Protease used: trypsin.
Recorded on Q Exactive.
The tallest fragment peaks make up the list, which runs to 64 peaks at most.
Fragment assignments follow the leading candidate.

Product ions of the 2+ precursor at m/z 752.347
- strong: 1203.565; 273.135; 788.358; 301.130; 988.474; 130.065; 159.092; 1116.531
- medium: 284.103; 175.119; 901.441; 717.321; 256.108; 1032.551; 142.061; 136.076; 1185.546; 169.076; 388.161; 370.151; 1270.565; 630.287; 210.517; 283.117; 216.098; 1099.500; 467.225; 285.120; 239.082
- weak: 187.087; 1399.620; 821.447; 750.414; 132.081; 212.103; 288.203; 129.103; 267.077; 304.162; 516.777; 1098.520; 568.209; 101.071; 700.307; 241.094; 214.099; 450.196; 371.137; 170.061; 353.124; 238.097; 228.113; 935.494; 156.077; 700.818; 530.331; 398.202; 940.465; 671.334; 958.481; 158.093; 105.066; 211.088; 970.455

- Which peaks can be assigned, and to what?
  101.071 is Q immonium, 136.076 is Y immonium, 158.093 is y1-NH3, 159.092 is W immonium, 175.119 is y1, 216.098 is int(SQ), 273.135 is a2, 283.117 is b2-H2O, 284.103 is b2-NH3, 301.130 is b2, 304.162 is y2, 370.151 is b3-H2O, 371.137 is b3-NH3, 388.161 is b3, 450.196 is y3-NH3, 467.225 is y3, 630.287 is y4, 717.321 is y5, 788.358 is y6, 901.441 is y7, 970.455 is y8-H2O, 988.474 is y8, 1098.520 is y9-H2O, 1099.500 is y9-NH3, 1116.531 is y9, 1185.546 is y10-H2O, 1203.565 is y10

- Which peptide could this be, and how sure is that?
  NWSQSIASYYER
Confidence: very strong, 99%